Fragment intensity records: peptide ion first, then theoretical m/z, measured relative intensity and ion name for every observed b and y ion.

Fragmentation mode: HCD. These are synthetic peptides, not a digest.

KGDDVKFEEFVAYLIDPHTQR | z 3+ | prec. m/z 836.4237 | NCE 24
1869.927 , 0.036 = b16 | 1641.816 , 0.044 = b14 | 1528.732 , 0.041 = b13 |
1365.668 , 0.079 = b12 | 1294.631 , 0.080 = b11 | 1213.632 , 0.198 = y10 |
1195.563 , 0.049 = b10 | 1190.084 , 0.018 = y20 2+ | 1167.076 , 0.039 = b20 2+ |
1142.595 , 0.779 = y9 | 1104.060 , 0.053 = y18 2+ | 1103.047 , 0.029 = b19 2+ |
1052.523 , 0.037 = b18 2+ | 1048.495 , 0.037 = b9 | 1046.547 , 0.040 = y17 2+ |
997.013 , 0.021 = y16 2+ | 983.993 , 0.020 = b17 2+ | 979.532 , 0.365 = y8 |
935.467 , 0.423 = b16 2+ | 932.965 , 0.021 = y15 2+ | 919.452 , 0.032 = b8 |
877.954 , 0.218 = b15 2+ | 866.448 , 0.670 = y7 | 821.412 , 0.693 = b14 2+ |
790.409 , 0.040 = b7 | 764.870 , 0.468 = b13 2+ | 753.364 , 0.565 = y6 |
683.338 , 0.289 = b12 2+ | 656.854 , 0.045 = y11 2+ | 647.819 , 0.172 = b11 2+ |
643.341 , 0.053 = b6 | 638.337 , 1.000 = y5 | 607.320 , 0.076 = y10 2+ |
598.285 , 0.120 = b10 2+ | 571.801 , 0.082 = y9 2+ | 541.284 , 0.035 = y4 |
524.751 , 0.029 = b9 2+ | 515.246 , 0.126 = b5 | 490.270 , 0.094 = y8 2+ |
433.728 , 0.092 = y7 2+ | 416.178 , 0.068 = b4 | 404.225 , 0.080 = y3 |
377.186 , 0.043 = y6 2+ | 319.672 , 0.421 = y5 2+ | 303.178 , 0.034 = y2 |
301.151 , 0.029 = b3 | 271.146 , 0.029 = y4 2+ | 175.119 , 0.075 = y1

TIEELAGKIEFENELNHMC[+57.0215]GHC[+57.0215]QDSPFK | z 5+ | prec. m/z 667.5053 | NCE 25
1189.983 , 0.081 = y19 2+ | 1125.462 , 0.076 = y18 2+ | 1051.927 , 0.092 = y17 2+ |
997.446 , 0.061 = y25 3+ | 987.406 , 0.132 = y16 2+ | 954.432 , 0.238 = y24 3+ |
930.385 , 0.073 = y15 2+ | 916.737 , 0.334 = y23 3+ | 915.960 , 0.074 = b16 2+ |
893.058 , 0.190 = y22 3+ | 881.382 , 0.175 = y7 | 865.863 , 0.210 = y14 2+ |
809.321 , 0.255 = y13 2+ | 802.396 , 0.048 = b14 2+ | 793.658 , 0.144 = y19 3+ |
752.300 , 0.136 = y12 2+ | 750.644 , 0.182 = y18 3+ | 721.352 , 0.086 = y6 |
701.621 , 0.070 = y17 3+ | 683.771 , 0.126 = y11 2+ | 658.607 , 0.128 = y16 3+ |
657.345 , 0.058 = b6 | 620.592 , 0.075 = y15 3+ | 586.308 , 0.058 = b5 |
478.277 , 0.223 = b9 2+ | 478.266 , 0.223 = y4 | 473.224 , 0.080 = b4 |
441.195 , 0.059 = y7 2+ | 391.234 , 0.083 = y3 | 344.182 , 0.130 = b3 |
215.139 , 1.000 = b2 | 147.113 , 0.174 = y1

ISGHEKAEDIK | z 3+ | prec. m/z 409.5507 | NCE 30
967.448 , 0.070 = b9 | 832.441 , 0.192 = y7 | 703.398 , 0.071 = y6 |
557.280 , 1.000 = y10 2+ | 513.764 , 0.207 = y9 2+ | 504.266 , 0.059 = y4 |
485.254 , 0.231 = y8 2+ | 260.197 , 0.668 = y2 | 201.123 , 0.059 = b2 |
147.113 , 0.787 = y1

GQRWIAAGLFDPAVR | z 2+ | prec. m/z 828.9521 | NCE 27
1315.716 , 0.026 = y12 | 1215.627 , 0.716 = b11 | 1016.552 , 0.018 = y10 |
945.515 , 0.008 = y9 | 874.478 , 0.012 = y8 | 800.441 , 0.017 = y14 2+ |
641.352 , 0.009 = b5 | 528.268 , 0.010 = b4 | 442.277 , 1.000 = y4 |
342.188 , 0.029 = b3 | 175.119 , 0.067 = y1

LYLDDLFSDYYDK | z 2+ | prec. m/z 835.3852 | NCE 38
1050.478 , 0.204 = y8 | 937.394 , 0.404 = y7 | 790.325 , 0.477 = y6 |
703.293 , 0.326 = y5 | 588.266 , 0.472 = y4 | 505.266 , 0.189 = b4 |
425.203 , 0.499 = y3 | 277.155 , 1.000 = b2 | 262.140 , 0.415 = y2 |
147.113 , 0.697 = y1

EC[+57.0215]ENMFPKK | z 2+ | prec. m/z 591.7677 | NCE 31
893.455 , 0.471 = y7 | 764.412 , 0.340 = y6 | 664.207 , 0.054 = b5 |
650.369 , 0.193 = y5 | 527.246 , 0.268 = y8 2+ | 519.329 , 0.440 = y4 |
447.231 , 0.040 = y7 2+ | 372.261 , 1.000 = y3 | 290.081 , 0.179 = b2 |
275.208 , 0.179 = y2 | 147.113 , 0.296 = y1

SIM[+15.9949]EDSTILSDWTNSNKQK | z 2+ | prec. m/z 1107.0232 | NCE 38
1320.654 , 0.675 = y11 | 1207.570 , 1.000 = y10 | 1120.538 , 0.221 = y9 |
1005.511 , 0.901 = y8 | 819.432 , 0.340 = y7 | 718.384 , 0.262 = y6 |
604.341 , 0.368 = y5 | 517.309 , 0.255 = y4 | 403.266 , 0.284 = y3 |
348.159 , 0.419 = b3 | 201.123 , 0.436 = b2 | 147.113 , 0.332 = y1

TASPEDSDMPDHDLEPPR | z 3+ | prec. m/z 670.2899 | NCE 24
1075.517 , 0.071 = y9 | 954.407 , 0.051 = y17 2+ | 918.889 , 0.743 = y16 2+ |
875.373 , 1.000 = y15 2+ | 826.846 , 0.171 = y14 2+ | 762.325 , 0.178 = y13 2+ |
704.812 , 0.075 = y12 2+ | 661.296 , 0.049 = y11 2+ | 611.351 , 0.033 = y5 |
603.782 , 0.184 = y10 2+ | 538.262 , 0.116 = y9 2+ | 369.224 , 0.157 = y3 |
260.124 , 0.233 = b3 | 173.092 , 0.431 = b2

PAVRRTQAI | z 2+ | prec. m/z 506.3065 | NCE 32
588.346 , 0.387 = y5 | 457.780 , 0.198 = y8 2+ | 440.759 , 0.551 = b8 2+ |
432.245 , 1.000 = y4 | 422.262 , 0.280 = y7 2+ | 405.241 , 0.337 = b7 2+ |
341.211 , 0.285 = b6 2+ | 203.139 , 0.418 = y2 | 169.097 , 0.670 = b2 |
132.102 , 0.364 = y1

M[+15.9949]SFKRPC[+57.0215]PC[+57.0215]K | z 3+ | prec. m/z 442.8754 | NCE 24
923.423 , 0.014 = b7 | 817.381 , 0.021 = y6 | 666.339 , 0.014 = b5 |
661.280 , 0.151 = y5 | 590.757 , 0.243 = b9 2+ | 590.292 , 0.997 = y9 2+ |
564.227 , 0.028 = y4 | 546.776 , 1.000 = y8 2+ | 510.238 , 0.014 = b4 |
473.241 , 0.541 = y7 2+ | 462.215 , 0.049 = b7 2+ | 409.194 , 0.345 = y6 2+ |
404.196 , 0.195 = y3 | 382.143 , 0.095 = b3 | 333.673 , 0.094 = b5 2+ |
331.143 , 0.068 = y5 2+ | 235.075 , 0.182 = b2 | 147.113 , 0.183 = y1

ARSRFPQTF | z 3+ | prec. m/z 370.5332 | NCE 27
472.757 , 0.420 = b8 2+ | 422.233 , 1.000 = b7 2+ | 358.204 , 0.157 = b6 2+ |
309.677 , 0.344 = b5 2+ | 267.134 , 0.144 = y2 | 236.143 , 0.126 = b4 2+ |
166.086 , 0.848 = y1